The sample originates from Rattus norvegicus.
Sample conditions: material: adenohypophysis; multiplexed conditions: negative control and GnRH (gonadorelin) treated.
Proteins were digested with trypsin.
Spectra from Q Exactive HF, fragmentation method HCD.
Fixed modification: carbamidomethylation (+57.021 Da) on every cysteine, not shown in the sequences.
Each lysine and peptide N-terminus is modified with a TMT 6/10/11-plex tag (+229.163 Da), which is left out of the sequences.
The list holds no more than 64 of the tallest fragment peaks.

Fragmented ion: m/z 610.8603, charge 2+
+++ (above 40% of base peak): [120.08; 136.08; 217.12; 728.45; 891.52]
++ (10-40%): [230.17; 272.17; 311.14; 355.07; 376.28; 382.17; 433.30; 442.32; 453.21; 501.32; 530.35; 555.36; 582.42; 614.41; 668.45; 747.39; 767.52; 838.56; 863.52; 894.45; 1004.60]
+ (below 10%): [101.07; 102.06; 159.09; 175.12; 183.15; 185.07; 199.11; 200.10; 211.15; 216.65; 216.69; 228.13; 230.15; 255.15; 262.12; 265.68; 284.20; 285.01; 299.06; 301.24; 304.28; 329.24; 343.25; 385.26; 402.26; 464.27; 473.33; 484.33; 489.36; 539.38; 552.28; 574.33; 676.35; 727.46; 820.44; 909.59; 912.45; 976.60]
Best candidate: ATVLNYLPT, 0.99
Chemical formula: C54[13C]4H94N11[15N]O16; Specificity: one end was not made by the enzyme; Residues the ladder does not order: A1-T2, P8-T9
Marked peaks: y2 at 217.12 | b5 at 728.45 | immonium Y at 136.08 | b6 at 891.52 | cleaved tag at 230.17 | b3 at 501.32 | b4 at 614.41 | b7 at 1004.60 | a6 at 863.52 | b2 at 402.26 | y2-H2O at 199.11 | a3 at 473.33 | y1-H2O at 102.06 | a7 at 976.60